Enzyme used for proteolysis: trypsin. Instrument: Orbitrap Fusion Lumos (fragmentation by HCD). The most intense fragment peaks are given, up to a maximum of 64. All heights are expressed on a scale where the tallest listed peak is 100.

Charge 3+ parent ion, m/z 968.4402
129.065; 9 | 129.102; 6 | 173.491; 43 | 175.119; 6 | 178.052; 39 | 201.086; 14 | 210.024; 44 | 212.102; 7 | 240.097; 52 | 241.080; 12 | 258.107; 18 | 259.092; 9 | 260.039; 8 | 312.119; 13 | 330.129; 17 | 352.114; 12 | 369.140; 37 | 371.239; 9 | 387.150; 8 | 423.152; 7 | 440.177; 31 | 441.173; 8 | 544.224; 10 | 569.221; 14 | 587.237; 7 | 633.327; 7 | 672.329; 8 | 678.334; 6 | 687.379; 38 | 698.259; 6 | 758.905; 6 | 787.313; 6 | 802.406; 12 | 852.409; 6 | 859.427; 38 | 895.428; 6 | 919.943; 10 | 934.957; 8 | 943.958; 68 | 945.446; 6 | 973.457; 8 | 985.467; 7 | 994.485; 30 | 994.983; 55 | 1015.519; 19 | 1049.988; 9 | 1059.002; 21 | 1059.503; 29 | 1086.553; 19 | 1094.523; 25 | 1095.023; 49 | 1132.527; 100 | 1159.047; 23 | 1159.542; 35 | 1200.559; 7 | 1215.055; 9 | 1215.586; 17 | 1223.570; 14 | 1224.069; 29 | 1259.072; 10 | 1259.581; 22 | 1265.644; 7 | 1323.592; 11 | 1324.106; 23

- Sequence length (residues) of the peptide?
  Residues: 28.

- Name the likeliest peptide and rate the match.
  EQEAEEAETPSTEEKEAGVGN[Deamidated]GTSAPVR
Match probability: 0.99
Other possibilities: none close

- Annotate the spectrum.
  internal-AG 129.065, y1 175.119, internal-EA 201.086, b2-H2O 240.097, b2-NH3 241.080, b2 258.107, internal-EE 259.092, internal-EAE-H2O 312.119, internal-EAE 330.129, b3-H2O 369.140, y3 371.239, b3 387.150, b4-H2O 440.177, internal-PSTEE 544.224, b5-H2O 569.221, b5 587.237, y7 687.379, b6-H2O 698.259, b7 787.313, y8 802.406, y9 859.427, y18++ 895.428, y19-H2O++ 934.957, y19++ 943.958, y20-H2O++ 985.467, y20++ 994.485, y20++ iso1 994.983, y11 1015.519, y21-H2O++ 1049.988, y21++ 1059.002, y21++ iso1 1059.503, y12 1086.553, y22++ 1094.523, y22++ iso1 1095.023, y23++ 1159.047, y23++ iso1 1159.542, y24-NH3++ 1215.055, y13 1215.586, y24++ 1223.570, y24++ iso1 1224.069, y25++ 1259.072, y25++ iso1 1259.581, y26++ 1323.592

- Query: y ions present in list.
  y1, y3, y7, y8, y9, y11, y12, y13, y18, y19, y20, y21, y22, y23, y24, y25 and y26.

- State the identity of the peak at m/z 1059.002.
  You are looking at y21++ at m/z 1059.002, which corresponds to the last 21 residues (ETPSTEEKEAGVGNGTSAPVR), charge 2+.

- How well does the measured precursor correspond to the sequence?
  The theoretical value, m/z 968.4390, yields a relative error of +1.2 ppm.

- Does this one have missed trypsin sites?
  1 altogether: after K15.